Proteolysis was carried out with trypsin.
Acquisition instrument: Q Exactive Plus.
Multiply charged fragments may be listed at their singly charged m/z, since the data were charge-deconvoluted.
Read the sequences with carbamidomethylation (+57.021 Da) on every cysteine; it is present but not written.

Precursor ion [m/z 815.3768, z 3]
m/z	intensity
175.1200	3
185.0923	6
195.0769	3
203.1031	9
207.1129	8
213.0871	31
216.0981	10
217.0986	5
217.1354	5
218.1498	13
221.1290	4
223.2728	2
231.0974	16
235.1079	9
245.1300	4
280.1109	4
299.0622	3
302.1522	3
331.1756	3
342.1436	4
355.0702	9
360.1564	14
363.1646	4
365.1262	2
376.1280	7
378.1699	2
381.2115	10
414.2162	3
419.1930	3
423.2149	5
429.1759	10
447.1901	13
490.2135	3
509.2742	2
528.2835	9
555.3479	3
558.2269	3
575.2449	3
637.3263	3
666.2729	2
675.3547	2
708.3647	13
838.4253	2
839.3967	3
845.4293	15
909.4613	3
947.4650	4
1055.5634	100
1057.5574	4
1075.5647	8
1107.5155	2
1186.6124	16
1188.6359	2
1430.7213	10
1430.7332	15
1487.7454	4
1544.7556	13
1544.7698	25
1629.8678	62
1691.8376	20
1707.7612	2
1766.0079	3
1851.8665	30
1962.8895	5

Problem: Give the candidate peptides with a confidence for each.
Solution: {"ETFSQCFGGPFMPLHAQQYAK": 0.99}

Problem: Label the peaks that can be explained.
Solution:
mz,ion
218.15,y2
381.21,y3
509.27,y4
637.33,y5
708.36,y6
845.43,y7
423.21,y7 2+
1055.56,y9
528.28,y9 2+
1186.61,y10
1430.72,y12
1487.75,y13
1544.77,y14
1691.84,y15
1851.87,y16
1107.52,y19 2+
231.10,b2
378.17,b3
1962.89,y17-NH3
213.09,b2-H2O
360.16,b3-H2O
447.19,b4-H2O
575.24,b5-H2O
203.10,a2
207.11,internal-FS-CO
216.10,internal-SQ
217.10,internal-FS-H2O
217.14,internal-PF-CO
235.11,internal-FS
245.13,internal-PF
302.15,internal-GPF
363.16,internal-FSQ
365.13,internal-CFG
376.13,internal-SQC
675.35,internal-PLHAQQ